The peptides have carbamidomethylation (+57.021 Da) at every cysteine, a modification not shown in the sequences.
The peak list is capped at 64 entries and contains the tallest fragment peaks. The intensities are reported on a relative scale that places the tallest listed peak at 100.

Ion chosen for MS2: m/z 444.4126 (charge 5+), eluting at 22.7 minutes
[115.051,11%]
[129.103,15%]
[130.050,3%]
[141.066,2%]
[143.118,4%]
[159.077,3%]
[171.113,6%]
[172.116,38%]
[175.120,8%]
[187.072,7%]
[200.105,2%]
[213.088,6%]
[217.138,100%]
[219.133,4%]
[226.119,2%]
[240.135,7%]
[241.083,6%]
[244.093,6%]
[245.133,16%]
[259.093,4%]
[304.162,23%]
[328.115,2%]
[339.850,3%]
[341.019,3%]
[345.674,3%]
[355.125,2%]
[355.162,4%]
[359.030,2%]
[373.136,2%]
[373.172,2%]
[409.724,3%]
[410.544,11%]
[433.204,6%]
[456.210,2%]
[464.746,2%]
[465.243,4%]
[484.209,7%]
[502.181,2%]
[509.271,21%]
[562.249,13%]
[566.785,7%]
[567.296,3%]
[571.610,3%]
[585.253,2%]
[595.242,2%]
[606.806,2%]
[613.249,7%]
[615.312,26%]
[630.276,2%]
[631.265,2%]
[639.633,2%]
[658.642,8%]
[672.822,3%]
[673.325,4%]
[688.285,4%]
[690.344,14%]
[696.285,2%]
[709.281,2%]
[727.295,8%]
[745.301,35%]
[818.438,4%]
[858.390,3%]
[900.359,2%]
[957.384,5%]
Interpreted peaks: [(175.12, "y1 +R"), (304.16, "y2 +E"), (433.20, "y3 +E"), (562.25, "y4 +E"), (690.34, "y5 +K"), (345.67, "y5²⁺"), (818.44, "y6 +K"), (409.72, "y6²⁺"), (509.27, "y8²⁺ +AQ"), (339.85, "y8³⁺"), (566.79, "y9²⁺ +D"), (615.31, "y10²⁺ +P"), (410.54, "y10³⁺"), (672.82, "y11²⁺ +D"), (639.63, "y16³⁺"), (658.64, "y17³⁺ +G"), (245.13, "b2 +ML"), (464.75, "y7-H2O²⁺"), (465.24, "y7-NH3²⁺"), (217.14, "a2"), (115.05, "internal-GG"), (143.12, "internal-LG-CO"), (159.08, "internal-GE-CO"), (171.11, "internal-LG"), (187.07, "internal-GE"), (200.11, "internal-AQ"), (213.09, "internal-DP"), (241.08, "internal-EE-H2O"), (244.09, "internal-GGE"), (259.09, "internal-EE"), (328.12, "internal-DPD"), (355.16, "internal-EKD-H2O"), (373.14, "internal-GGEE"), (373.17, "internal-EKD"), (456.21, "internal-KDPD"), (673.33, "y11²⁺ isotope")]
Leading candidate: MLGGEEEKDPDAQKKEEER [0.99]
Elemental formula: C90H148N26O37S
Error: +2.1 ppm
Intensity explained: 67%
Cleavages seen: 12 of 18
Source protein: Complexin-2 (CPLX2, Q6PUV4)
Measured neutral mass: 2217.027 Da

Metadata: The specimen is from Homo sapiens. The protein sample was treated with trypsin for digestion. Precursors were fragmented using HCD.